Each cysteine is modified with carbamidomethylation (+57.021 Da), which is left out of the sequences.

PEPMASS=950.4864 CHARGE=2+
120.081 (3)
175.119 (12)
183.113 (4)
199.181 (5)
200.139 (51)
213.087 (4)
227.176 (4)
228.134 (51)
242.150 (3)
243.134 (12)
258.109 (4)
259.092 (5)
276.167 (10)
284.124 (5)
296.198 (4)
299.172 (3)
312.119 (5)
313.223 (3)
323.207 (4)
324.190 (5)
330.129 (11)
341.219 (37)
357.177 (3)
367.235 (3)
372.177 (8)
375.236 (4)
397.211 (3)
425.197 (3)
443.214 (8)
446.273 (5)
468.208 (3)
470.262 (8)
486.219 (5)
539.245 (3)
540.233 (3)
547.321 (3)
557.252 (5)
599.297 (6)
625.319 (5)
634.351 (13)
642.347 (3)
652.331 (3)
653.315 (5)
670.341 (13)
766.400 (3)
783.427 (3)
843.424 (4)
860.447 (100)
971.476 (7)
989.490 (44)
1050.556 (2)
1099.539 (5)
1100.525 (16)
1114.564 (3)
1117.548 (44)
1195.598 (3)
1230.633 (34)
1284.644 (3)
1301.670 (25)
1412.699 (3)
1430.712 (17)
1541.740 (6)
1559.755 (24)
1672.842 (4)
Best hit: NLIEEALQEPESTAVTR
Chance of being right: 0.99
Other candidates: none
Modified residues: none
Elemental formula: C80H134N22O31
Theoretical neutral mass: 1898.9585 Da
Matched intensity: 90%
Cleavages seen: 14 of 16
Stretches of unproven order: N1-L2, P10-E11
Assignments: y1 at 175.12; int LI-CO at 199.18; a2 at 200.14; int LI at 227.18; b2 at 228.13; int LQ at 242.15; int IE at 243.13; int QE at 258.11; int EE at 259.09; y2 at 276.17; int EEA-H2O at 312.12; a3 at 313.22; b3-H2O at 323.21; b3-NH3 at 324.19; int EEA at 330.13; b3 at 341.22; int IEE at 372.18; y3 at 375.24; int IEEA at 443.21; y4 at 446.27; b4 at 470.26; int PESTA at 486.22; y5 at 547.32; y6 at 634.35; a6 at 642.35; b6-H2O at 652.33; b6-NH3 at 653.32; b6 at 670.34; b7-NH3 at 766.40; b7 at 783.43; y8-NH3 at 843.42; y8 at 860.45; y9-H2O at 971.48; y9 at 989.49; y10-H2O at 1099.54; y10-NH3 at 1100.53; y10 at 1117.55; y11 at 1230.63; y12-NH3 at 1284.64; y12 at 1301.67; y13-H2O at 1412.70; y13 at 1430.71; y14-H2O at 1541.74; y14 at 1559.76; y15 at 1672.84

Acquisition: The study covers Spodoptera frugiperda and Trichoplusia ni. Recorded for this sample: strain: Sf21; material: cells; extract: tryptic peptides, high pH reversed-phase prefractionated; method: MaxQuant Andromeda peak list, HCD FTMS. The sample was digested using trypsin. Fragments with a clear isotope pattern were recalculated as singly charged ions.